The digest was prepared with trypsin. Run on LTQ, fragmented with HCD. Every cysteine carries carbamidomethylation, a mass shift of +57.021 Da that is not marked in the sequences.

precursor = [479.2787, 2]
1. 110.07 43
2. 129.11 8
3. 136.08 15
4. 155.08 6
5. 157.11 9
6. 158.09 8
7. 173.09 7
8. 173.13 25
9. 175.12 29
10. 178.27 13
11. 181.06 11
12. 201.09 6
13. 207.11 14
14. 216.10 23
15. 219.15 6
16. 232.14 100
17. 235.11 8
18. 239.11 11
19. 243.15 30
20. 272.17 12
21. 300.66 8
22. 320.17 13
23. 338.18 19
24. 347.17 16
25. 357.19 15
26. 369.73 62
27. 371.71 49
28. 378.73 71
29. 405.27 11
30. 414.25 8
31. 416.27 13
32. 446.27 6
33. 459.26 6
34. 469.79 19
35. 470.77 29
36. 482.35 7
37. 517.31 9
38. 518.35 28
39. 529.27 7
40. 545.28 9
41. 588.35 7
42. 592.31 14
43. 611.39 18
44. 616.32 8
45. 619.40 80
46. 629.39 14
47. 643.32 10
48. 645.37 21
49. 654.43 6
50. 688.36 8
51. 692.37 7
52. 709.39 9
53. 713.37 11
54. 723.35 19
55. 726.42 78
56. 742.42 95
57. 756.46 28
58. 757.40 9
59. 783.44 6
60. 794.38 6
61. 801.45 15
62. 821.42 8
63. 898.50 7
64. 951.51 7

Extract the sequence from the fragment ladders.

A precursor at m/z 479.2787 with charge 2+ means a neutral mass of 956.543 Da.

Take water plus a proton (19.018) as the start and read the y series from the C-terminus:
y1 175.12: +156.10 = R
y2 232.14: +57.02 = G
y3 347.17: +115.03 = D
y? 688.36: +341.19 = an unresolved gap
y? 801.45: +113.09 = L/I
How far from the last y ion to MH+? 156.10 = R

b series, reading in from the N-terminus, initial value a proton (1.007):
b? 482.35: +481.34 = an unresolved gap
b? 611.39: +129.04 = E
b? 726.42: +115.03 = D
b? 783.44: +57.02 = G
What remains between the final b ion and the whole peptide (MH+, less water)? 156.10 = R

From b 482.35, y 688.36 and the neutral mass: 212.15 = tentatively L/I + V, order unknown

Together the steps give RL<gap 212.15>EDGR, with each open stretch written as its mass. Read L as L or I.

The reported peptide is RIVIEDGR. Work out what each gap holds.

212.15: VI, 212.152 by calculation
Its calculated mass is 956.540 Da, and the precursor gives 956.543.

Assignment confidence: near certain
Ion assignments: y1-H2O (157.11), y1-NH3 (158.09), y1 (175.12), y2 (232.14), y3 (347.17), precursor-NH3 2+ (470.77), b4 (482.35), b5 (611.39), y6 (688.36), b6-NH3 (709.39), b6 (726.42), b7 (783.44), y7 (801.45)